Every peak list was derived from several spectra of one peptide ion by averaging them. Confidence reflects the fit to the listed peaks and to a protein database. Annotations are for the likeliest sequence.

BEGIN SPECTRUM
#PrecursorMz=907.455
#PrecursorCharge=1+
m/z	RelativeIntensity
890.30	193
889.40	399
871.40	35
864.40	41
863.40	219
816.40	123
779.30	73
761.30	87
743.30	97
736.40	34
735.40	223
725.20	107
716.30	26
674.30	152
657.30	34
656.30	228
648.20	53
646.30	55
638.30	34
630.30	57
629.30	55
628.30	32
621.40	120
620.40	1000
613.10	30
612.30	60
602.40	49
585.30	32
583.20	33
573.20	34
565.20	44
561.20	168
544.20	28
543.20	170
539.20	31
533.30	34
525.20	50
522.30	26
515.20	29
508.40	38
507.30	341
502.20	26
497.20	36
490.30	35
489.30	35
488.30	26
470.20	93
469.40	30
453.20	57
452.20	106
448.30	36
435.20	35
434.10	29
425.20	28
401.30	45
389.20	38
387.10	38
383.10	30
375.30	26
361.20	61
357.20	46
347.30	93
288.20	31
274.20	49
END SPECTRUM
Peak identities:
y3 +LSK: 347.30
y4 +C[+57.0215]: 507.30
y5 +I: 620.40
y6 +D: 735.40
b5: 561.20
b6 +L: 674.30
b7 +S: 761.30
b5-H2O: 543.20
b6-H2O: 656.30
b7-H2O: 743.30
precursor-H2O: 889.40
y4 isotope: 508.40
b5-H2O isotope: 544.20
y5 isotope: 621.40
b6-H2O isotope: 657.30
y6 isotope: 736.40
Sequence: TADIC[+57.0215]LSK
Estimated probability: 99%
PTMs: carbamidomethylation on C5
Formula: C37H66N10O14S
Share of listed intensity explained: 56%
Bonds covered: 6 of 7
Organism: Gallus gallus
Residues whose order the peaks leave open: T1-A2

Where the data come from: Source organism: Gallus gallus. Fragmentation by CID. Fragments were measured at unit resolution, so match them within 0.5 m/z.